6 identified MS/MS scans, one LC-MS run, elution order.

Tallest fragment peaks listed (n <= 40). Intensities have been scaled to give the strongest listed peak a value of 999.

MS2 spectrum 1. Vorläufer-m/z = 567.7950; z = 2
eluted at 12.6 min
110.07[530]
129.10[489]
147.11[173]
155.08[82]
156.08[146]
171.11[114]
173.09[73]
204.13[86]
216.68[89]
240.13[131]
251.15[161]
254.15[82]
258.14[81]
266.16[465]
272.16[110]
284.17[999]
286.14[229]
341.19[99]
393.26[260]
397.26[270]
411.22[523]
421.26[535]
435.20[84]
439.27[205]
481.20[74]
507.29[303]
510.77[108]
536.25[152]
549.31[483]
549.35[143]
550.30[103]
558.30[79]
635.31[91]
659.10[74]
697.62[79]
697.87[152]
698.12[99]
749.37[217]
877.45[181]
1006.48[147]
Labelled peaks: 147.11 [y1], 435.20 [y3], 536.25 [y4], 635.31 [y5], 877.45 [y7], 1006.48 [y8], 258.14 [b2], 129.10 [y1-H2O], 240.13 [b2-H2O]
ID: KEELVTC(cam)QK, fairly confident, 90%
Mods: carbamidomethylation on C7
Mass error: +0.3 ppm
Matched intensity: 18%
Bonds covered: 6 of 8
Protein's organism: Phaffia rhodozyma
Neutral mass: 1133.575 Da

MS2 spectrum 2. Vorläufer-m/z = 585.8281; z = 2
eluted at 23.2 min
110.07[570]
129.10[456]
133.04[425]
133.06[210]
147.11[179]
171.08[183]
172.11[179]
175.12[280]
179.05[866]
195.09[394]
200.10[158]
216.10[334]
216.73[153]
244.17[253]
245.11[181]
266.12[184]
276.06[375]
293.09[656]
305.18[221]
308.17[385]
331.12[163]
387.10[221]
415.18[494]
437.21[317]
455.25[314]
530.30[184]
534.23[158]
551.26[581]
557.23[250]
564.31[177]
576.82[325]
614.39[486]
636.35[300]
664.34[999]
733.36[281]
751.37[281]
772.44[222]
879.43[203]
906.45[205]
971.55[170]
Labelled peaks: 147.11 [y1], 305.18 [y3], 614.39 [y6], 971.55 [y10], 200.10 [b2], 129.10 [y1-H2O], 172.11 [a2], 576.82 [prec-H2O 2+]
ID: QAAGTQPVLTGK, fairly confident, 90%
Mods: none
Mass error: +1.0 ppm
Matched intensity: 17%
Bonds covered: 4 of 11
Neutral mass: 1169.642 Da

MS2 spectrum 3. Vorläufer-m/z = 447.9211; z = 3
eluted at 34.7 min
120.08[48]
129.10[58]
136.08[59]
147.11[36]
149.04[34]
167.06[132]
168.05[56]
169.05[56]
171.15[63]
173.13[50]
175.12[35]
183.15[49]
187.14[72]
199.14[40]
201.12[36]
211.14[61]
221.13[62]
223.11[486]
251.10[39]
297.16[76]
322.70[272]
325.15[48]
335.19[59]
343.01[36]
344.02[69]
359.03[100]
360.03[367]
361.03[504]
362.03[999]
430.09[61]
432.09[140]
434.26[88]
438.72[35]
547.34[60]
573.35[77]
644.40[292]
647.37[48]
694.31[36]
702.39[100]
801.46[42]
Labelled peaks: 175.12 [y1], 573.35 [y4], 702.39 [y5], 801.46 [y6], 325.15 [b4-H2O]
ID: EGGVVVVEGVK(gg)R, fairly confident, 90%
Mods: a diglycine remnant of ubiquitin on K11
Mass error: +0.2 ppm
Matched intensity: 6%
Bonds covered: 4 of 11
Protein's organism: Phaffia rhodozyma
Neutral mass: 1340.741 Da
Likely co-fragmented peptide: SYPLVSTK (2+, m/z 447.75): 147.11 [y1], 251.10 [b2], 335.19 [y3], 434.26 [y4], 547.34 [y5], 644.40 [y6]

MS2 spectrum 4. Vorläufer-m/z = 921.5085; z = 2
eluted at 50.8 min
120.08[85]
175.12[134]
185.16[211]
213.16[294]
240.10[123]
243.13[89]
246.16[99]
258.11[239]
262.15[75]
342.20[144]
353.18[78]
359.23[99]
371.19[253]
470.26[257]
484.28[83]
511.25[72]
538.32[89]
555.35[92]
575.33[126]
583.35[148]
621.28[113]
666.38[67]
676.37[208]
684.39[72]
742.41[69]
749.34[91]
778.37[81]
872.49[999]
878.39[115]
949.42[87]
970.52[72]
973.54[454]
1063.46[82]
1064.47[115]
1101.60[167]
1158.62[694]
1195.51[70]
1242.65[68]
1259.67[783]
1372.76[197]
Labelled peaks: 175.12 [y1], 246.16 [y2], 575.33 [y4], 676.37 [y5], 872.49 [y7], 973.54 [y8], 1101.60 [y9], 1158.62 [y10], 1259.67 [y11], 1372.76 [y12], 213.16 [b2], 342.20 [b3], 470.26 [b4], 583.35 [b5], 684.39 [b6], 970.52 [b9], 1242.65 [y11-NH3], 666.38 [b6-H2O], 185.16 [a2], 555.35 [a5], 240.10 [int. EQ-H2O], 243.13 [int. LE], 258.11 [int. EQ], 353.18 [int. LEQ-H2O], 371.19 [int. LEQ], 484.28 [int. LEQL]
ID: VLEQLTGQTPVTSK(gg)AR, confident, 99%
Mods: a diglycine remnant of ubiquitin on K14
Mass error: +1.0 ppm
Matched intensity: 83%
Bonds covered: 12 of 15
Protein's organism: Phaffia rhodozyma
Neutral mass: 1841.002 Da

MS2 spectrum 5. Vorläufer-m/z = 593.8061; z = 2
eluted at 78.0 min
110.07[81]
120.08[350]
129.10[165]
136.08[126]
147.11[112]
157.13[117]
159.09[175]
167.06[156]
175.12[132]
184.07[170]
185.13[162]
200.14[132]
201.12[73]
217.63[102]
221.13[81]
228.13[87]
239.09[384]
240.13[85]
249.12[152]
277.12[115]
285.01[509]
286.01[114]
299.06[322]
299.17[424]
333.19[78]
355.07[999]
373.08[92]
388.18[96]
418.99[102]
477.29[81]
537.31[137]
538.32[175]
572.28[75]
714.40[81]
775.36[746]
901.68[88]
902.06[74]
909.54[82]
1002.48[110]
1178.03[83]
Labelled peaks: 175.12 [y1], 775.36 [y6], 388.18 [y6 2+], 1002.48 [y8], 185.13 [b2], 299.17 [b3], 157.13 [a2], 159.09 [immonium W]
ID: IANLPGMWER, fairly confident, 90%
Mods: none
Mass error: +1.0 ppm
Matched intensity: 26%
Bonds covered: 4 of 9
Protein's organism: Phaffia rhodozyma
Neutral mass: 1185.598 Da

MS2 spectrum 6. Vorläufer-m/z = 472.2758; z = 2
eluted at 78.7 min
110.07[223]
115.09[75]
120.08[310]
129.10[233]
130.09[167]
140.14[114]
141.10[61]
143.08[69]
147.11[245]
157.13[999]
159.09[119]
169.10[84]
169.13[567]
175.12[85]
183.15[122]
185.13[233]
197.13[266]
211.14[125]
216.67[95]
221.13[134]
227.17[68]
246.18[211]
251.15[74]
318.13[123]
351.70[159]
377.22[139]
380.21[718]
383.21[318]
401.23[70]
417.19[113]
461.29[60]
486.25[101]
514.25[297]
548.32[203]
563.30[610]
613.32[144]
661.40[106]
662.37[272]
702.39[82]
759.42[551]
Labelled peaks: 147.11 [y1], 246.18 [y2], 377.22 [y3], 563.30 [y4], 662.37 [y5], 759.42 [y6], 380.21 [y6 2+], 185.13 [b2], 129.10 [y1-H2O], 130.09 [y1-NH3], 157.13 [a2], 169.13 [int. PV-CO], 183.15 [int. IP-CO], 197.13 [int. PV], 211.14 [int. IP], 318.13 [int. WM], 383.21 [int. PVW], 417.19 [int. VWM], 514.25 [int. PVWM], 613.32 [int. PVWMV], 159.09 [immonium W]
ID: AIPVWMVK, confident, 99%
Mods: none
Mass error: +1.0 ppm
Matched intensity: 75%
Bonds covered: 6 of 7
Protein's organism: Phaffia rhodozyma
Neutral mass: 942.537 Da

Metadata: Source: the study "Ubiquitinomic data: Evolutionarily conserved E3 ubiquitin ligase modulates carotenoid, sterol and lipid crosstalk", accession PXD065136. Biological source: Phaffia rhodozyma. Proteins were extracted from 12 h cultures in urea buffer, alkylated with iodoacetamide, digested with trypsin and desalted on C18. K-ε-GG peptides were enriched by antibody. Analysis used nanoLC C18 on a Q Exactive HF-X in positive mode, DDA top20 with HCD. Sample conditions: strain: CBS 6938; material: cells; time: 12 h culture; extract: K-ε-GG ubiquitin remnant peptide enrichment. enzyme=trypsin. Acquisition details: instrument Q Exactive HF-X, fragmentation HCD.